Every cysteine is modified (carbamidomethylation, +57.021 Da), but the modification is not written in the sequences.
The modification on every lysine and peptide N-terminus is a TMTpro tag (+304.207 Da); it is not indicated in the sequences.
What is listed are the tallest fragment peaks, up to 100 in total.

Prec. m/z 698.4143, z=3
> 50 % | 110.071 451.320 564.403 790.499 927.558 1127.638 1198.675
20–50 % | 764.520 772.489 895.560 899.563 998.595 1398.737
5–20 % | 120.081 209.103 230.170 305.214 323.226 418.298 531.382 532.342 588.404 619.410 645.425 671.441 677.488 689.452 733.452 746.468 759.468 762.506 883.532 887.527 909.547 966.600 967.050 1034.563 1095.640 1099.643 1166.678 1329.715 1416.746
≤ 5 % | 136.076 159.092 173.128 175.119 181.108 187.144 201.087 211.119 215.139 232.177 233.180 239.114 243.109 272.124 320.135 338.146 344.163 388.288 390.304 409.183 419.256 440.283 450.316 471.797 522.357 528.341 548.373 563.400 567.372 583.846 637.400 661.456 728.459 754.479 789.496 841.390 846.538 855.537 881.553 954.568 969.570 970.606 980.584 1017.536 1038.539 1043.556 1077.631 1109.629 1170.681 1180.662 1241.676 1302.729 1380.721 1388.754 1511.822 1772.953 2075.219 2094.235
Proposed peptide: LLGTTHAEAMSILK, 99%
Modifications: only the fixed ones | Formula: C81[13C]14H163N19[15N]4O26S | Calculated mass: 2092.2211 Da | Precursor mass error: -0.0 ppm | Explained intensity: 82% | Backbone bonds with an ion: 13 of 13 | Protein: Glutamate receptor-interacting protein 1 (Grip1, P97879) | Neutral mass: 2092.221 Da | Order taken from the database: none
Fragment ions: 110.071 = immonium H | 181.108 = internal HA-CO | 201.087 = internal AE | 209.103 = internal HA | 211.119 = internal TH-CO | 239.114 = internal TH | 272.124 = internal AEA | 305.214 = tag ion | 320.135 = internal HAE-H2O | 338.146 = internal HAE | 390.304 = a1 | 409.183 = internal HAEA | 418.298 = b1 | 451.320 = y1 | 531.382 = b2 | 564.403 = y2 | 583.846 = y8²⁺ | 588.404 = b3 | 661.456 = a4 | 671.441 = b4-H2O | 677.488 = y3 | 689.452 = b4 | 762.506 = a5 | 764.520 = y4 | 772.489 = b5-H2O | 790.499 = b5 | 895.560 = y5 | 899.563 = a6 | 909.547 = b6-H2O | 927.558 = b6 | 966.600 = y6 | 970.606 = a7 | 980.584 = b7-H2O | 998.595 = b7 | 1077.631 = y7-H2O | 1095.640 = y7 | 1099.643 = a8 | 1109.629 = b8-H2O | 1127.638 = b8 | 1166.678 = y8 | 1170.681 = a9 | 1180.662 = b9-H2O | 1198.675 = b9 | 1329.715 = b10 | 1388.754 = a11 | 1398.737 = b11-H2O | 1416.746 = b11 | 1511.822 = b12-H2O

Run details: The sample derives from Rattus norvegicus. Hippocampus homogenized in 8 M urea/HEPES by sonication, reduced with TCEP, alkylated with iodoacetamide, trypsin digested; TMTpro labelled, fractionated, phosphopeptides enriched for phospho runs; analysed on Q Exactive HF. The protease here was trypsin. The experiment used Q Exactive HF as its mass spectrometer.